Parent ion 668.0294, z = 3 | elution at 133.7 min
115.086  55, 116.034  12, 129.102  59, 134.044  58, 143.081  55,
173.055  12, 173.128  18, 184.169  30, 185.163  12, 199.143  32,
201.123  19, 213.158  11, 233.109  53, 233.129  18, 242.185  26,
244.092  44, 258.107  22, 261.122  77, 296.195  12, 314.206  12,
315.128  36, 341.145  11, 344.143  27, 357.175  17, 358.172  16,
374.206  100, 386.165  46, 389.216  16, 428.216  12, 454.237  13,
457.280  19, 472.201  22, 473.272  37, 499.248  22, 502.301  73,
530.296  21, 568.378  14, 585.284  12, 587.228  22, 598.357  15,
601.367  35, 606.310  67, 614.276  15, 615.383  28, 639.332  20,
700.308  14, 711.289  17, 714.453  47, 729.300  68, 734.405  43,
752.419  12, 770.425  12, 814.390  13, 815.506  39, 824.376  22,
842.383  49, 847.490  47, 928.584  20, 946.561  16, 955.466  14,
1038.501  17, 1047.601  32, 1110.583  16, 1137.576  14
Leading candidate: AADGALDDILTVLKPYLVD, probability 99%
Mods: none | Molecular formula: C91H148N20O30 | Theoretical neutral mass: 2001.0670 Da | Mass error: -0.3 ppm | Share of listed intensity explained: 72% | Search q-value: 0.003 | Protein: HPr family phosphocarrier protein (GXM18_20570, A0ABX6JC16) | Protein positions: 60-78 | Species: Blautia producta | Precursor neutral mass: 2001.066 Da | Cleavage: one end was not made by the enzyme | Order taken from the database: P15-L17
Annotated peaks: 115.086 -> a2, 116.034 -> y1-H2O, 134.044 -> y1, 143.081 -> b2, 173.055 -> int DG, 173.128 -> int TV-CO, 185.163 -> int VL-CO, 201.123 -> int TV, 213.158 -> int VL, 233.109 -> y2, 233.129 -> int PY-CO, 242.185 -> int LK, 244.092 -> int ADG, 258.107 -> b3, 261.122 -> int PY, 296.195 -> int LTV-H2O, 314.206 -> int LTV, 315.128 -> b4, 344.143 -> int LDD, 357.175 -> int DGAL, 358.172 -> a5, 374.206 -> int PYL, 386.165 -> b5, 389.216 -> int KPY, 473.272 -> int PYLV, 499.248 -> b6, 502.301 -> int LKPY, 606.310 -> y5, 614.276 -> b7, 711.289 -> b8-H2O, 729.300 -> b8, 734.405 -> y6, 752.419 -> y13++, 814.390 -> a9, 824.376 -> b9-H2O, 842.383 -> b9, 847.490 -> y7, 946.561 -> y8, 955.466 -> b10, 1038.501 -> b11-H2O, 1047.601 -> y9, 1137.576 -> b12-H2O

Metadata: Species sampled: Blautia producta ATCC 27340 = DSM 2950. The sample: strain: DSM 2950; genome: CP039126; material: cells; time: exponential phase; medium: YCFA; extract: low-molecular-weight fraction, basic depletion (ACN/TEAB). The peptides result from digestion with trypsin. For these spectra the fragmentation method was HCD.